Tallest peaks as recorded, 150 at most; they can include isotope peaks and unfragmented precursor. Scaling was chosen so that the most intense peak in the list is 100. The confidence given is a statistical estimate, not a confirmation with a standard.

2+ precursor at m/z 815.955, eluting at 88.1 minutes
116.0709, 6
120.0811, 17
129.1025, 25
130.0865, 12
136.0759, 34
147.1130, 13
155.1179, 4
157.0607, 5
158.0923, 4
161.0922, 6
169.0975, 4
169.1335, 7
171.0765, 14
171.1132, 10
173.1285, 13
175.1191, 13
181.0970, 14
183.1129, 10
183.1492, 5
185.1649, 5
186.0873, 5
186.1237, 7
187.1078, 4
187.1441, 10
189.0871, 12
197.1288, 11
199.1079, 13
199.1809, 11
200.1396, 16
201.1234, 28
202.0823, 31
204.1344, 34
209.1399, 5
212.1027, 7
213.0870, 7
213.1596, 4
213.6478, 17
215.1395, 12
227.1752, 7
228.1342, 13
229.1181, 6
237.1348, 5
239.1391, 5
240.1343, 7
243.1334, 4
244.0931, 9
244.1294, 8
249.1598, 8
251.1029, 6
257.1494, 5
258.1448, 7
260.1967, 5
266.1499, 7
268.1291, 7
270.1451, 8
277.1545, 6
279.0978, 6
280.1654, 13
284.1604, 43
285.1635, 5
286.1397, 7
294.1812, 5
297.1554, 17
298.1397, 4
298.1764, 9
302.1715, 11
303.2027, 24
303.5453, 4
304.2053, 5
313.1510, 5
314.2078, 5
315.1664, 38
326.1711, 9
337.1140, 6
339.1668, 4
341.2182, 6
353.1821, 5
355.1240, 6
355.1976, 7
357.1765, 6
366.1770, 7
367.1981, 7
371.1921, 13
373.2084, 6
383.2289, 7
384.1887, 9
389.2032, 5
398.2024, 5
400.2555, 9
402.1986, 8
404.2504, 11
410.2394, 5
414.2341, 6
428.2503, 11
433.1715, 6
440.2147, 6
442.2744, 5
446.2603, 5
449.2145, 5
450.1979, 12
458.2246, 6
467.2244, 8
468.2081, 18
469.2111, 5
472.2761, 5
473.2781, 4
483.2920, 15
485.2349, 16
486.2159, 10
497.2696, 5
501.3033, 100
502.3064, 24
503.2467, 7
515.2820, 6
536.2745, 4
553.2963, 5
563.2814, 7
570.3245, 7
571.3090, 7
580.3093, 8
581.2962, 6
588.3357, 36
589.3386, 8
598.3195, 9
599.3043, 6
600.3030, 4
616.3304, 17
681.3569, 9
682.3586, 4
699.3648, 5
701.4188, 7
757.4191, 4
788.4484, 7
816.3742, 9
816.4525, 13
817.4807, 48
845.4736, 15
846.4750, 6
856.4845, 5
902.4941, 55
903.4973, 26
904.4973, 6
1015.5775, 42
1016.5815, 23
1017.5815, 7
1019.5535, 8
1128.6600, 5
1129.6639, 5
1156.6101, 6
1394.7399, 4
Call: STLSNIIGGSLSPTVGK
Confidence: confident
Elemental formula: C70H123N19O25
Explained intensity: 63%
Measured neutral mass: 1629.895 Da
Residues the ladder does not order: S1-T2
Peak assignments:
mz,ion
129.1025,y1-H2O+
130.0865,y1-NH3+
147.1130,y1+
161.0922,a2+
171.0765,b2-H2O+
171.1132,int(IG)
173.1285,int(LS-CO)
181.0970,int(PT-H2O)
183.1129,int(LS-H2O)
186.1237,y2-H2O+
187.1078,y2-NH3+
187.1441,int(TL-CO)
189.0871,b2+
197.1288,int(TL-H2O)
199.1079,int(PT)
199.1809,int(II-CO)
200.1396,int(NI-CO)
201.1234,int(LS)
202.0823,int(SN)
204.1344,y2+
215.1395,int(TL)
227.1752,int(II)
228.1342,int(NI)
240.1343,int(GSL-H2O)
258.1448,int(GSL)
268.1291,int(SPT-H2O)
280.1654,int(LSP-H2O)
284.1604,b3-H2O+
285.1635,b3-H2O+ iso1
286.1397,int(SPT)
297.1554,int(LSN-H2O)
298.1764,int(LSP)
302.1715,b3+
303.2027,y3+
304.2053,y3+ iso1
315.1664,int(LSN)
341.2182,int(NII)
355.1976,int(PTVG)
371.1921,b4-H2O+
389.2032,b4+
404.2504,y4+
414.2341,y9-H2O++
428.2503,int(LSNI)
483.2920,y5-H2O+
485.2349,b5-H2O+
486.2159,b5-NH3+
501.3033,y5+
502.3064,y5+ iso1
503.2467,b5+
570.3245,y6-H2O+
571.3090,y6-NH3+
588.3357,y6+
589.3386,y6+ iso1
598.3195,b6-H2O+
599.3043,b6-NH3+
600.3030,b6-NH3+ iso1
616.3304,b6+
701.4188,y7+
788.4484,y8+
845.4736,y9+
846.4750,y9+ iso1
902.4941,y10+
903.4973,y10+ iso1
904.4973,y10+ iso2
1015.5775,y11+
1016.5815,y11+ iso1
1017.5815,y11+ iso2
1128.6600,y12+
1129.6639,y12+ iso1

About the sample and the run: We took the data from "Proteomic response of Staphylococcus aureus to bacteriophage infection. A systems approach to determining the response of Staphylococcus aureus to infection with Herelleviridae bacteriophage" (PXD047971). Sample from Staphylococcus aureus. Sample details: strain: SA191REV (sequence type 239); material: cells; medium: LB. enzyme=trypsin. These spectra were measured on Q Exactive HF.